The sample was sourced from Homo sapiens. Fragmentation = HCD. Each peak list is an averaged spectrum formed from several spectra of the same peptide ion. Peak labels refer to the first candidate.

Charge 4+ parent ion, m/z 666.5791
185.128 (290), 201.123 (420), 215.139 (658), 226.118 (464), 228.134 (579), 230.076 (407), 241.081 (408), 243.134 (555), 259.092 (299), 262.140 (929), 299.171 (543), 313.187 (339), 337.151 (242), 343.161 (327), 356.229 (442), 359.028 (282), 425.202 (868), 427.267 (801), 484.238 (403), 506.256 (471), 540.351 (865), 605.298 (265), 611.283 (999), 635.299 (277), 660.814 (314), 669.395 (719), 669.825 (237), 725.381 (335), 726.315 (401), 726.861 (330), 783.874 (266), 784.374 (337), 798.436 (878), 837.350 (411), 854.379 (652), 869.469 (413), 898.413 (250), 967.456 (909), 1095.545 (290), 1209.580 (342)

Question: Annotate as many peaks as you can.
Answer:
int. AL 185.128
int. LE-CO 215.139
int. VQ 228.134
int. ND 230.076
int. EE-H2O 241.081
int. LE 243.134
int. EE 259.092
y2+ 262.140
int. VQA 299.171
int. QAL 313.187
int. NDL 343.161
b3+ 356.229
y3+ 425.202
b4+ 427.267
b5+ 540.351
y9++ 605.298
y4+ 611.283
y10-H2O++ 660.814
b6+ 669.395
y10++ 669.825
y5+ 726.315
y12++ 783.874
y12++ 13C 784.374
b7+ 798.436
y6-NH3+ 837.350
y6+ 854.379
b8+ 869.469
y7+ 967.456
y8+ 1095.545
y9+ 1209.580

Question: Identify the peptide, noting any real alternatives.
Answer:
- KVQALEEANNDLENKIQDWYDK - 0.99

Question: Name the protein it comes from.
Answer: Keratin, type I cytoskeletal 9 (KRT9, P35527), residues 170 to 191.

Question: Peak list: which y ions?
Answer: y2, y3, y4, y5, y6, y7, y8, y9, y10 and y12.

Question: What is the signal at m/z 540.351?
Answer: It is b5+ at m/z 540.351: the first 5 residues (KVQAL), charge 1+.

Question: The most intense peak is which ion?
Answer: The peak at m/z 611.283 comes from y4+, that is, the last 4 residues (WYDK), charge 1+.